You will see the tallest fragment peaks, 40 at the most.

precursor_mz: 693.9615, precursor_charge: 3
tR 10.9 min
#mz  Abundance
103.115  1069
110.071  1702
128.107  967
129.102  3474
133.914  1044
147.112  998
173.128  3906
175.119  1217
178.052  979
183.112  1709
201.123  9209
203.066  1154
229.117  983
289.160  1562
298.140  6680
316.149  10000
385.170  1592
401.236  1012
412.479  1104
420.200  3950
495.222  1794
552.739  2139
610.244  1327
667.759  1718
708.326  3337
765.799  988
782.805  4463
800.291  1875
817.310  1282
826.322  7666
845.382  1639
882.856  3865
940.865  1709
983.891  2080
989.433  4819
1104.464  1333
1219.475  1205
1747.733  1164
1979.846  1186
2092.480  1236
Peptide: LSDLSTEDDDSGHC[+57.0215]KMNR
Conf.: high
Other candidates: n/a
PTMs: carbamidomethylation on C14
Molecular formula: C80H130N26O35S2
Mass error: -0.3 ppm
Intensity explained: 80%
Bond coverage: 14 of 17
Source protein: Outer dense fiber protein 2 (ODF2, Q5BJF6)
Taxon: Homo sapiens
Observed mass: 2078.863 Da
Stretches of unproven order: T6-E7, S11-G12, C14-K15
Fragment annotation: 110.071 [H immonium] | 173.128 [a(2)] | 175.119 [y(1)] | 183.112 [b(2)-H2O] | 201.123 [b(2)] | 203.066 [internal-SD] | 229.117 [internal-DL] | 289.160 [y(2)] | 298.140 [b(3)-H2O] | 316.149 [b(3)] | 420.200 [y(3)] | 495.222 [y(8)++] | 552.739 [y(9)++] | 610.244 [y(10)++] | 667.759 [y(11)++] | 708.326 [y(5)] | 782.805 [y(13)++] | 817.310 [y(14)-H2O++] | 826.322 [y(14)++] | 845.382 [y(6)] | 882.856 [y(15)++] | 983.891 [y(17)++] | 989.433 [y(8)] | 1104.464 [y(9)] | 1219.475 [y(10)]

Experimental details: Source organism: Homo sapiens. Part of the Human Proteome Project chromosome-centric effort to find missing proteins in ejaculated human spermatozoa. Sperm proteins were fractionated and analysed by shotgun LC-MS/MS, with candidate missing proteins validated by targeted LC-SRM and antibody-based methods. Sample conditions: material: ejaculated spermatozoa. Cleaved with trypsin. Fragmentation: HCD.